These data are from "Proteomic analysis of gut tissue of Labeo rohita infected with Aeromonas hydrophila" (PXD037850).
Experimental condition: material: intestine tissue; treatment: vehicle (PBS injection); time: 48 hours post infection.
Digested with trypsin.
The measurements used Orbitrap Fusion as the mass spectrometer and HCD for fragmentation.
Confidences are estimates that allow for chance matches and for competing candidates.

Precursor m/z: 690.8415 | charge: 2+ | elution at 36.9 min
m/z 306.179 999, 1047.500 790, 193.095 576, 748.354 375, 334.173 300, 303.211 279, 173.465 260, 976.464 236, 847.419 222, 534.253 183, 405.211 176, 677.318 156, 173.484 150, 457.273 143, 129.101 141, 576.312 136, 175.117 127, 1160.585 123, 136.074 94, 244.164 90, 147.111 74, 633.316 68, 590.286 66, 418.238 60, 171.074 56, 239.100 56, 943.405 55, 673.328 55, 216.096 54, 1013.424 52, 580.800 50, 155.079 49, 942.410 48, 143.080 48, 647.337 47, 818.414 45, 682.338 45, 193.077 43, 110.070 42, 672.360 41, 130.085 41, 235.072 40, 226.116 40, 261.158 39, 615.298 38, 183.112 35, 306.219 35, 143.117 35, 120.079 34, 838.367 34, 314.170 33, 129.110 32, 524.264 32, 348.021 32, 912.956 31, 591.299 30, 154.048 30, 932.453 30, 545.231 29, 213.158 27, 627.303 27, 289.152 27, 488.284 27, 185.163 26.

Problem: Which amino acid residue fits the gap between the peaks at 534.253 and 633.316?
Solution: That is a gap of 99.063, so it matches valine (V) (residue mass 99.068).

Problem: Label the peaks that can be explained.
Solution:
y1 +R: 175.117
y2 +K: 303.211
y3 +D: 418.238
y5 +GD: 590.286
y6 +S: 677.318
y7 +A: 748.354
y8 +V: 847.419
y9 +E: 976.464
y10 +A: 1047.500
y11 +L: 1160.585
y11²⁺: 580.800
b2 +(cam)-YL: 334.173
b3 +A: 405.211
b4 +E: 534.253
b5 +V: 633.316
a1: 193.095
a2: 306.179
int(ASG): 216.096
int(LAE): 314.170
imm Y: 136.074

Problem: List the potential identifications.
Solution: (cam)-YLAEVASGDDKR
Certainty: highly likely
Other candidates: none found

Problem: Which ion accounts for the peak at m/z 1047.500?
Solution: The ion y10 gives the peak at m/z 1047.500; it corresponds to the last 10 residues (AEVASGDDKR), charge 1+.

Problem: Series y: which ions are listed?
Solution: y1, y2, y3, y5, y6, y7, y8, y9, y10 and y11.

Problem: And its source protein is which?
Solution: GC-rich sequence DNA-binding factor 2-like protein (ROHU_024773, A0A498MHT5), residues 128 to 139; it is shared, with other genes numbering 1.

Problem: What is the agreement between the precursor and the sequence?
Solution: Error in ppm: +0.2 (calculated m/z 690.8413).